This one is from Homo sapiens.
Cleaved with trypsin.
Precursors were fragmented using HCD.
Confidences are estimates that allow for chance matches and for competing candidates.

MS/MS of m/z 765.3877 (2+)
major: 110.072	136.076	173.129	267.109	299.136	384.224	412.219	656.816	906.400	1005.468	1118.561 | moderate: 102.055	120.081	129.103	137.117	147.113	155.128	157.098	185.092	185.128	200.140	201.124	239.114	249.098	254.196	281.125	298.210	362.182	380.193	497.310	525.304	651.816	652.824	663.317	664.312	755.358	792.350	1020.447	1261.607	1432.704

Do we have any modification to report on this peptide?
Yes, namely carbamidomethylation on C10.

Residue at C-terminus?
K, that is, lysine.

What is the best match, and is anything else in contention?
1) PSNLLVNENC(cam)ELK, probability 99%

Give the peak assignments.
y1+ (147.113), y5+ (663.317), y6+ (792.350), y7+ (906.400), y8+ (1005.468), y9+ (1118.561), y12+ (1432.704), b2+ (185.092), b3+ (299.136), b4+ (412.219), b5+ (525.304), y1-H2O+ (129.103), b3-H2O+ (281.125), a2+ (157.098), a4+ (384.224), a5+ (497.310), imm E (102.055)

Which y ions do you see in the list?
y1, y5, y6, y7, y8, y9 and y12.

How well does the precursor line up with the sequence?
Calculated m/z 765.3850 implies an error of +3.5 ppm.